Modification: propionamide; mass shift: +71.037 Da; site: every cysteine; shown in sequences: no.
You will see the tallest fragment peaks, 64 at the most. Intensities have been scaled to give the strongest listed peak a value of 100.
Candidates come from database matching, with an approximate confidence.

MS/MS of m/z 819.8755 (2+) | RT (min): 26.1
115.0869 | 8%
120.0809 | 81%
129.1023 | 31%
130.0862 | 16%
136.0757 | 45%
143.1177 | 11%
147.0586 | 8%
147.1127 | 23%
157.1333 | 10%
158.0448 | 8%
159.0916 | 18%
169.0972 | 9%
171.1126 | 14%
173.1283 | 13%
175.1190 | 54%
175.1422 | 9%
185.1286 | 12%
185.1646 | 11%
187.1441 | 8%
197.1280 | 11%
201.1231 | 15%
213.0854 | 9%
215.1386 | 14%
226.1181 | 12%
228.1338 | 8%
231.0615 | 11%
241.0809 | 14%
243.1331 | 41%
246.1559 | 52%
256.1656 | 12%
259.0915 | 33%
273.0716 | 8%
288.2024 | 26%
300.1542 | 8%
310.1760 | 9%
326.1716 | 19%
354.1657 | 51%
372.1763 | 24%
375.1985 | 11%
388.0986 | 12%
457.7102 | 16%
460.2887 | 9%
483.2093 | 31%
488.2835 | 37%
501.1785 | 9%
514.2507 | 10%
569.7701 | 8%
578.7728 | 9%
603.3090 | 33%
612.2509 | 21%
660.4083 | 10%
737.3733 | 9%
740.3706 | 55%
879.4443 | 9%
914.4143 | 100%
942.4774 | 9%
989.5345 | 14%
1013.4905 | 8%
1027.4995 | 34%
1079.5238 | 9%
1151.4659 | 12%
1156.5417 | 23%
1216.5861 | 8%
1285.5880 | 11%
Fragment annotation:
175.1190	y1
213.0854	a2
215.1386	internal-EL-CO
241.0809	b2
243.1331	internal-EL
246.1559	y2
259.0915	internal-EE
326.1716	a3
354.1657	b3
372.1763	internal-ELE
375.1985	y3
457.7102	y7++
483.2093	b4
488.2835	y4
514.2507	y8++
569.7701	y9-H2O++
578.7728	y9++
603.3090	y5
612.2509	b5
740.3706	y6
914.4143	y7
1027.4995	y8
1151.4659	b9
1156.5417	y9
1285.5880	y10
Assignment: [Gln->pyro-Glu]-QELEEICHDLEAR
Match probability: 0.99
Mods: cyclisation to pyroglutamate on the N-terminus; Chemical formula: C68H107N19O26S; Share of listed intensity explained: 56%; Bonds covered: 11 of 12; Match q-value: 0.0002; Organism: Homo sapiens; Order taken from the database: Q1-E2

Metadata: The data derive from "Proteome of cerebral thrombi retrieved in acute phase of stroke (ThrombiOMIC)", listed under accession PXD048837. Organism: Homo sapiens. Proteomic profiling of cerebral thrombi retrieved by mechanical thrombectomy from acute ischemic stroke patients with large vessel occlusion, aimed at finding biomarkers of clinical outcome and understanding stroke physiopathology. Thrombus lysates were separated into gel portions (130-40 kDa and 40-15 kDa) and analysed by label-free LC-MS/MS; these runs are the 130-40 kDa portion of six thrombi. Sample conditions: material: cerebral thrombus; clinical group: acute ischemic stroke with large vessel occlusion; treatment: mechanical thrombectomy; extract: gel portion 130-40 kDa, in-gel tryptic digest. For digestion, trypsin was used. Spectra were recorded on Q Exactive using HCD fragmentation.